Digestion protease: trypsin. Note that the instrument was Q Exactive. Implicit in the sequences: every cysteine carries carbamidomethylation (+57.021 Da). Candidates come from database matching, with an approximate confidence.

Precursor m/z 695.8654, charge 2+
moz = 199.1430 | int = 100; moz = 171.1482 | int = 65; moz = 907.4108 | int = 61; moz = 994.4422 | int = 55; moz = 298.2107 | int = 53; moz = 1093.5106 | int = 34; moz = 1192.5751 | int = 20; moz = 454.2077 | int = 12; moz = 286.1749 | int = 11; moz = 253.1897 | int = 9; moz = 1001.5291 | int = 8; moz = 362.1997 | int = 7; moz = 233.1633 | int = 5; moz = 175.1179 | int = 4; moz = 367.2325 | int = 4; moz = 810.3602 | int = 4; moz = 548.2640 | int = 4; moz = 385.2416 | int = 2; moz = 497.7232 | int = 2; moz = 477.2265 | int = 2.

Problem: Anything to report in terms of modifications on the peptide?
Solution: No, there is none to report.

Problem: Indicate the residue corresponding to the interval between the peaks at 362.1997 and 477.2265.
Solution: The spacing comes out at 115.0268. That corresponds to aspartate (D), residue mass 115.0269.

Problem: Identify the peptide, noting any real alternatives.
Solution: VVVVSPDFADNTK [99%]

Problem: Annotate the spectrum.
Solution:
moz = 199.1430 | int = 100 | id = b2; moz = 171.1482 | int = 65 | id = a2; moz = 907.4108 | int = 61 | id = y8; moz = 994.4422 | int = 55 | id = y9; moz = 298.2107 | int = 53 | id = b3; moz = 1093.5106 | int = 34 | id = y10; moz = 1192.5751 | int = 20 | id = y11; moz = 454.2077 | int = 12 | id = y8²⁺; moz = 286.1749 | int = 11 | id = internal-VVS; moz = 253.1897 | int = 9 | id = ?; moz = 1001.5291 | int = 8 | id = ?; moz = 362.1997 | int = 7 | id = y3; moz = 233.1633 | int = 5 | id = ?; moz = 175.1179 | int = 4 | id = ?; moz = 367.2325 | int = 4 | id = ?; moz = 810.3602 | int = 4 | id = y7; moz = 548.2640 | int = 4 | id = y5; moz = 385.2416 | int = 2 | id = internal-VVVS; moz = 497.7232 | int = 2 | id = y9²⁺; moz = 477.2265 | int = 2 | id = y4.

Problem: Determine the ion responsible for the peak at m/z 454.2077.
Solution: That's y8²⁺ at m/z 454.2077, in other words the last 8 residues (PDFADNTK), charge 2+.

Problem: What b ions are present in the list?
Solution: b2 and b3.

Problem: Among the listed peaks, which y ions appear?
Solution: y3, y4, y5, y7, y8, y9, y10 and y11.

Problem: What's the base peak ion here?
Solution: The peak at m/z 199.1430 belongs to b2, i.e. the first 2 residues (VV), charge 1+.